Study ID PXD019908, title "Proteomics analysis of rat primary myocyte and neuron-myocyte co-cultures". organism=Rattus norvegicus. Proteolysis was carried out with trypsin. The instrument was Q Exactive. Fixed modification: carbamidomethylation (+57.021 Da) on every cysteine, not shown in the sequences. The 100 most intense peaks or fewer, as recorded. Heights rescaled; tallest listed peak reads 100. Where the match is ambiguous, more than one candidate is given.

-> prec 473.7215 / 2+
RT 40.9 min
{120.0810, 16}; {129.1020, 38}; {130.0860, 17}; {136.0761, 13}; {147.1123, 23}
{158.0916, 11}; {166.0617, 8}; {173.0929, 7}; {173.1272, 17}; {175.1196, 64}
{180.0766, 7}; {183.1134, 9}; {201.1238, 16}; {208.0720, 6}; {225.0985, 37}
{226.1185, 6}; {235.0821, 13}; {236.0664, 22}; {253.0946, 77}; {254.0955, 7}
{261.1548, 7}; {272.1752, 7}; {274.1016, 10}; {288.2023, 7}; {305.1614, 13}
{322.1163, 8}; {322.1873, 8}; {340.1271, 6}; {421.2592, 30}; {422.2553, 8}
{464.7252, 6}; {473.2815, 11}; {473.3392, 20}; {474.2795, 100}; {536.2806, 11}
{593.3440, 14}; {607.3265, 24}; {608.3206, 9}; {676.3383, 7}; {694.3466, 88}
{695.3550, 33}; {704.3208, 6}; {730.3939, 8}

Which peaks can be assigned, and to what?
175.1196 -> y1; 322.1873 -> y2; 421.2592 -> y3; 536.2806 -> y4; 607.3265 -> y5; 694.3466 -> y6; 253.0946 -> b2; 340.1271 -> b3; 158.0916 -> y1-NH3; 305.1614 -> y2-NH3; 676.3383 -> y6-H2O; 235.0821 -> b2-H2O; 322.1163 -> b3-H2O; 225.0985 -> a2; 464.7252 -> p-H2O^2; 120.0810 -> immonium F; 254.0955 -> b2 iso1; 695.3550 -> y6 iso1

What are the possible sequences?
DHSADVFR
Conf.: 99%

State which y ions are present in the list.
y1, y2, y3, y4, y5 and y6.

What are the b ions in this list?
b2 and b3.